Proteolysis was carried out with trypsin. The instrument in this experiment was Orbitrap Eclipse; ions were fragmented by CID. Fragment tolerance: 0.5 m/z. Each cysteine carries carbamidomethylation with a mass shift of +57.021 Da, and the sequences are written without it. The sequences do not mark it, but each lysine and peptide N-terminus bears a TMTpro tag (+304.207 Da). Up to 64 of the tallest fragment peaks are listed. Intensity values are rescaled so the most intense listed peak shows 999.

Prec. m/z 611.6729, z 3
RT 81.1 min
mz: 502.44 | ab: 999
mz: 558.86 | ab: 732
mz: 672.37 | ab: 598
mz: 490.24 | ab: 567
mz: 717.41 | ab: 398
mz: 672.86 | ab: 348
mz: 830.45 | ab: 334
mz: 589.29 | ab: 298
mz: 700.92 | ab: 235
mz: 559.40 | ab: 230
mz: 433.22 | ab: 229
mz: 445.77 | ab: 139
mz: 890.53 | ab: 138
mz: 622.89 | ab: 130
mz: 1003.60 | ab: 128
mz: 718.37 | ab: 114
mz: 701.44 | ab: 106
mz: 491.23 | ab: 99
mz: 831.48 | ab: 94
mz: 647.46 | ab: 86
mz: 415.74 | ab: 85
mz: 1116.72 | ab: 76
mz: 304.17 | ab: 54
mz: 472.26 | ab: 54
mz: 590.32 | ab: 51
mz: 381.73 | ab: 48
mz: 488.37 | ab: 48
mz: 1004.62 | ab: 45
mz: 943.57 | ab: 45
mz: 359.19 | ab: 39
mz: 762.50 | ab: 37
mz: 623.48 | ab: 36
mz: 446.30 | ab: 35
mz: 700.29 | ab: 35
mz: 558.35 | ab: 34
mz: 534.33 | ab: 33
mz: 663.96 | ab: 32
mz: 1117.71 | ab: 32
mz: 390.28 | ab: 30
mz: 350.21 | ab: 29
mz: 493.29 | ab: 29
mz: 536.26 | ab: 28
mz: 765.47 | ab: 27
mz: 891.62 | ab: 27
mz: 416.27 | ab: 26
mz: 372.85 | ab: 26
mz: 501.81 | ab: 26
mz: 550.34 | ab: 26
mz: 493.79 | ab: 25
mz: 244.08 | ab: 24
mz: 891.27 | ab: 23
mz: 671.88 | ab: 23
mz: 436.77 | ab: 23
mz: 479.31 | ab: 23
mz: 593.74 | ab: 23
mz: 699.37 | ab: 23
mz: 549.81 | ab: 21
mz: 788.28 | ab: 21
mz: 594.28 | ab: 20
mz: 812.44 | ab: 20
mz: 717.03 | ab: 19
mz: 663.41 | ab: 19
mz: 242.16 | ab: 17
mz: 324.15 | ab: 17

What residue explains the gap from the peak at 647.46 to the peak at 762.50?
A gap of 115.04 fits aspartate (D), residue mass 115.03.

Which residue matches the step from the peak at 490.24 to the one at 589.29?
Delta = 99.05; match: valine (V) (residue mass 99.07).

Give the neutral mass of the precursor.
Computed: 1831.997 Da. Method: (m/z − 1.00728) × 3.

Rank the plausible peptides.
QTLDQLIQVGEER
ID confidence: 99%
Also possible: none close

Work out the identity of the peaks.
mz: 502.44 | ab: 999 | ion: b6 2+
mz: 558.86 | ab: 732 | ion: b7 2+
mz: 672.37 | ab: 598 | ion: b9 2+
mz: 490.24 | ab: 567 | ion: y4
mz: 717.41 | ab: 398 | ion: y6
mz: 672.86 | ab: 348 | ion: unknown
mz: 830.45 | ab: 334 | ion: y7
mz: 589.29 | ab: 298 | ion: y5
mz: 700.92 | ab: 235 | ion: y12 2+ or b10 2+
mz: 559.40 | ab: 230 | ion: unknown
mz: 433.22 | ab: 229 | ion: y3
mz: 445.77 | ab: 139 | ion: b5 2+
mz: 890.53 | ab: 138 | ion: b5
mz: 622.89 | ab: 130 | ion: b8 2+
mz: 1003.60 | ab: 128 | ion: b6
mz: 718.37 | ab: 114 | ion: y6 iso1
mz: 701.44 | ab: 106 | ion: unknown
mz: 491.23 | ab: 99 | ion: y4 iso1
mz: 831.48 | ab: 94 | ion: y7 iso1
mz: 647.46 | ab: 86 | ion: b3
mz: 415.74 | ab: 85 | ion: y7 2+
mz: 1116.72 | ab: 76 | ion: b7
mz: 304.17 | ab: 54 | ion: y2
mz: 472.26 | ab: 54 | ion: unknown
mz: 590.32 | ab: 51 | ion: y5 iso1
mz: 381.73 | ab: 48 | ion: unknown
mz: 488.37 | ab: 48 | ion: unknown
mz: 1004.62 | ab: 45 | ion: b6 iso1
mz: 943.57 | ab: 45 | ion: y8
mz: 359.19 | ab: 39 | ion: y6 2+
mz: 762.50 | ab: 37 | ion: b4
mz: 623.48 | ab: 36 | ion: unknown
mz: 446.30 | ab: 35 | ion: unknown
mz: 700.29 | ab: 35 | ion: unknown
mz: 558.35 | ab: 34 | ion: unknown
mz: 534.33 | ab: 33 | ion: b2
mz: 663.96 | ab: 32 | ion: unknown
mz: 1117.71 | ab: 32 | ion: b7 iso1
mz: 390.28 | ab: 30 | ion: unknown
mz: 350.21 | ab: 29 | ion: unknown
mz: 493.29 | ab: 29 | ion: b6-H2O 2+
mz: 536.26 | ab: 28 | ion: y9 2+
mz: 765.47 | ab: 27 | ion: b11 2+
mz: 891.62 | ab: 27 | ion: unknown
mz: 416.27 | ab: 26 | ion: unknown
mz: 372.85 | ab: 26 | ion: unknown
mz: 501.81 | ab: 26 | ion: unknown
mz: 550.34 | ab: 26 | ion: unknown
mz: 493.79 | ab: 25 | ion: unknown
mz: 244.08 | ab: 24 | ion: unknown
mz: 891.27 | ab: 23 | ion: unknown
mz: 671.88 | ab: 23 | ion: unknown
mz: 436.77 | ab: 23 | ion: unknown
mz: 479.31 | ab: 23 | ion: unknown
mz: 593.74 | ab: 23 | ion: y10 2+
mz: 699.37 | ab: 23 | ion: y6-H2O
mz: 549.81 | ab: 21 | ion: b7-H2O 2+
mz: 788.28 | ab: 21 | ion: unknown
mz: 594.28 | ab: 20 | ion: unknown
mz: 812.44 | ab: 20 | ion: unknown
mz: 717.03 | ab: 19 | ion: unknown
mz: 663.41 | ab: 19 | ion: unknown
mz: 242.16 | ab: 17 | ion: unknown
mz: 324.15 | ab: 17 | ion: unknown

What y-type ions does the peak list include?
y2, y3, y4, y5, y6, y7, y8, y9 and y10.